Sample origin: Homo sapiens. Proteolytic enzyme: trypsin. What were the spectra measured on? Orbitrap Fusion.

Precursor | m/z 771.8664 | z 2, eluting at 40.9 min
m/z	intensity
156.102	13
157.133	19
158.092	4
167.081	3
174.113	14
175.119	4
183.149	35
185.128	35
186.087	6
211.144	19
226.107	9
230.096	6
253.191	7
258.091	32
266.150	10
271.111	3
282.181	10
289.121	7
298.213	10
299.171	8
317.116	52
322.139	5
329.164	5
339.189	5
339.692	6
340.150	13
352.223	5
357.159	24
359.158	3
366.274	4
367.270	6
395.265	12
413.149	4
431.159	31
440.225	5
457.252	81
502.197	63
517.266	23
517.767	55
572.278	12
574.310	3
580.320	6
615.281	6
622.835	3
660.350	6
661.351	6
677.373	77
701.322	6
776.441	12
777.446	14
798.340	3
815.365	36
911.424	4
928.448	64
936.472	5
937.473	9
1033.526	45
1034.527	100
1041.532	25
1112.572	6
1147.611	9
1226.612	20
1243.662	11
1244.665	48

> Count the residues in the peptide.
13 amino acid residues.

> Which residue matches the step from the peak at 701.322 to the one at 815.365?
The peaks are 114.043 apart, matching asparagine (N) with residue mass 114.043.

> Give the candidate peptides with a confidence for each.
RC[Carbamidomethyl]NAIINEDPNAR [90%]

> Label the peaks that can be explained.
y1-NH3 = 158.092; y1 = 175.119; internal-AII = 298.213; internal-NAI = 299.171; y4-NH3 = 440.225; y4 = 457.252; y5 = 572.278; y6 = 701.322; y7-NH3 = 798.340; y7 = 815.365; y8-NH3 = 911.424; y8 = 928.448; y9 = 1041.532; y10 = 1112.572; y11 = 1226.612